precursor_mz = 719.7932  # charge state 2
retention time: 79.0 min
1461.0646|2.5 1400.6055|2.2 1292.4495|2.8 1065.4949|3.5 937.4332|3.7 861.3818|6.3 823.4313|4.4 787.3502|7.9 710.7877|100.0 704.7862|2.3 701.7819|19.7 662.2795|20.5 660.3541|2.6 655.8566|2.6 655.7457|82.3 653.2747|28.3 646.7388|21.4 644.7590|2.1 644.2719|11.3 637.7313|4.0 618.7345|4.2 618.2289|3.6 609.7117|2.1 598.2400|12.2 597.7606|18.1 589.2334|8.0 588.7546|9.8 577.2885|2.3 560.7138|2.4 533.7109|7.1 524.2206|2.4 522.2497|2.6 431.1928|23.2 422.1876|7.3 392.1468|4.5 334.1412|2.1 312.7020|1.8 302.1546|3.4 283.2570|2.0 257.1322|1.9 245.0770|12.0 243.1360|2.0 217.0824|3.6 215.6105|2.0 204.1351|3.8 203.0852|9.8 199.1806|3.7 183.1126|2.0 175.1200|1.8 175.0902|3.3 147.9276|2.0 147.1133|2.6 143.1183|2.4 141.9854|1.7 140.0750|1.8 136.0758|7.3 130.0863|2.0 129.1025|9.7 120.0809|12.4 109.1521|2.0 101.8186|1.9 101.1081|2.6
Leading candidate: DEFADGASYLQGK, carrying a calcium ion in place of two protons (+37.947 Da) at an undetermined site (90%)
Protein: Ketol-acid reductoisomerase (NADP(+)) (ilvC, P58256); Residues: 26-38
What each peak is: 710.7877: prec-H2O++ | 653.2747: y(12)-H2O++ | 662.2795: y(12)++ | 597.7606: y(11)++ | 120.0809: F immonium | 245.0770: b(2) | 588.7546: y(11)-H2O++ | 129.1025: y(1)-H2O | 136.0758: Y immonium | 392.1468: b(3) | 823.4313: y(8) | 204.1351: y(2) | 217.0824: a(2) | 147.1133: y(1) | 101.1081: K immonium | 524.2206: y(10)++ | 130.0863: y(1)-NH3

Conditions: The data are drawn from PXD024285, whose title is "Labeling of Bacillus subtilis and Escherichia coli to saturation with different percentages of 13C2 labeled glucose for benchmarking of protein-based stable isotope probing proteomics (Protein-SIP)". The study covers Escherichia coli and Bacillus subtilis subsp. subtilis 6051-HGW. Conditions of this sample: strain: K12; material: cells; medium: M9 minimal medium with glucose; treatment: glucose-2-13C labeling; dose: 0% 13C2 glucose (natural abundance). The digesting enzyme was trypsin. The fragmentation method was HCD, and the measurements were made on Q Exactive Plus.